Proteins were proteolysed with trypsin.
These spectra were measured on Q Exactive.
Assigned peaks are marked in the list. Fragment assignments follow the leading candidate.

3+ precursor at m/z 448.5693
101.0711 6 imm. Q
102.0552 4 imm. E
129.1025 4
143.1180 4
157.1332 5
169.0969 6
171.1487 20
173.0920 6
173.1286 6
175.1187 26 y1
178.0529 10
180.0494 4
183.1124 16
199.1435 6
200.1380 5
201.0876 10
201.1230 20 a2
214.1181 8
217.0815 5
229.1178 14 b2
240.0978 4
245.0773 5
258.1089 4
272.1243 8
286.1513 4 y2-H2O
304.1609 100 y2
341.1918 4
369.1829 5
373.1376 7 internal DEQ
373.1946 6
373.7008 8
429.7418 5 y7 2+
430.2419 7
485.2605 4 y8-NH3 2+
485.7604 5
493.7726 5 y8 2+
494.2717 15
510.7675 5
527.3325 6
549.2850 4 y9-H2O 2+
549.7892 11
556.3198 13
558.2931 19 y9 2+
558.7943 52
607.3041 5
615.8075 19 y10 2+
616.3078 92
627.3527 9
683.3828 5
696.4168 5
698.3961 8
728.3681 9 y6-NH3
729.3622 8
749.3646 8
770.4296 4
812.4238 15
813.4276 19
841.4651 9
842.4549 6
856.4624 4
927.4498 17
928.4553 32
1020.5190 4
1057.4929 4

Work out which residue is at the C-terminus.
Arginine, i.e. R.

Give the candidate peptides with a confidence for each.
- LDEQIAVRDER (confidence 99%)

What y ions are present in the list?
y1, y2, y7, y8, y9 and y10.

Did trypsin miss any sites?
1 found, after R8.